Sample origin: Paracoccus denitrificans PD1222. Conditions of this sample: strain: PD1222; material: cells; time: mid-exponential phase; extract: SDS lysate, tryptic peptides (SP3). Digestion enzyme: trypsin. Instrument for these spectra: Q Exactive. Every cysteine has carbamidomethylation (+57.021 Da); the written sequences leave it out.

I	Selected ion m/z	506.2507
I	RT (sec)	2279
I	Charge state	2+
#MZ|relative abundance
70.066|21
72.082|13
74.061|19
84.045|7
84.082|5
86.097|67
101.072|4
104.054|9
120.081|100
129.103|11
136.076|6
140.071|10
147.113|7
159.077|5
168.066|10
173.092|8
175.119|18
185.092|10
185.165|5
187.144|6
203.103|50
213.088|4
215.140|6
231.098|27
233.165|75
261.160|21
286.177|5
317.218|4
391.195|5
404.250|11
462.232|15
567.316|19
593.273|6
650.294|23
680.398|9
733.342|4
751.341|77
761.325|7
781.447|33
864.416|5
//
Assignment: FLTGMASER (confidence 0.99)
PTMs: none
Elemental formula: C43H70N12O14S
Calculated monoisotopic mass: 1010.4855 Da
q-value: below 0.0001
Source protein: YmdB family metallophosphoesterase (Pden_4509, A1BAM9)
Location: 221-229
Organism: Paracoccus denitrificans
Neutral mass: 1010.487 Da
Annotated peaks:
74.061: imm T
84.045: imm E-18
86.097: imm L/I
104.054: imm M
120.081: imm F
159.077: int TG
175.119: y1
187.144: int LT-28
215.140: int LT
233.165: a2
261.160: b2
391.195: y3
462.232: y4
593.273: y5
650.294: y6
751.341: y7
Probable co-eluting peptide: TETIYSGLK [z=2] - y1 147.113, b2 231.098, y3 317.218, y4 404.250, y5 567.316, y6 680.398, y7 781.447